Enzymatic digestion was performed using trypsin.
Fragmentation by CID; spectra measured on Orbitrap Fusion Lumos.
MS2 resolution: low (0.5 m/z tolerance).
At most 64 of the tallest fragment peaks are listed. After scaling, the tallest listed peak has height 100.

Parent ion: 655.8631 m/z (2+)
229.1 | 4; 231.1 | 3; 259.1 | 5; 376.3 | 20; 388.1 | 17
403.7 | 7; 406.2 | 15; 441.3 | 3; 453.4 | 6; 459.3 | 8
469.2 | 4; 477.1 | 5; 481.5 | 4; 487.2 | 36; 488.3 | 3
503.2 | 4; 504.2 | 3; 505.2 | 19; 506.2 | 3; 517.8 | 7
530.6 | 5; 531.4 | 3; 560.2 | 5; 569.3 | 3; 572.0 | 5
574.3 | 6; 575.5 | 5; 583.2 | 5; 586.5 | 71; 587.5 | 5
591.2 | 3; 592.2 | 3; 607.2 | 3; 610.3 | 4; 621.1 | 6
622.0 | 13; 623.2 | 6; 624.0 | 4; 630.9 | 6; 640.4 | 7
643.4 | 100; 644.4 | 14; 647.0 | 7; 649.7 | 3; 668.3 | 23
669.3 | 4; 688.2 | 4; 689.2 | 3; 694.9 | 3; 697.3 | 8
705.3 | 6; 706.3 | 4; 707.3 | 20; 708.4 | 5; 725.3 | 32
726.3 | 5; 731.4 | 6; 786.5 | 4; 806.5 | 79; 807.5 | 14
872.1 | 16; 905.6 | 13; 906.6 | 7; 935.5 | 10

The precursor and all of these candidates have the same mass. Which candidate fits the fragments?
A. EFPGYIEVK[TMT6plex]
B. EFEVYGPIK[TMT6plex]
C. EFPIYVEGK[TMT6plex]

Option B. Matched b and y ion counts: 6 for A, 14 for B and 6 for C.

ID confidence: very strong, 99%
Annotated peaks: 259.1 = b2-H2O; 376.3 = y1; 388.1 = b3-H2O; 406.2 = b3; 487.2 = b4-H2O; 488.3 = b4-H2O isotope; 505.2 = b4; 506.2 = b4 isotope; 586.5 = y3; 587.5 = y3 isotope; 643.4 = y4; 644.4 = y4 isotope; 668.3 = b5; 669.3 = b5 isotope; 697.3 = a6; 707.3 = b6-H2O; 708.4 = b6-H2O isotope; 725.3 = b6; 726.3 = b6 isotope; 806.5 = y5; 807.5 = y5 isotope; 905.6 = y6; 906.6 = y6 isotope; 935.5 = b8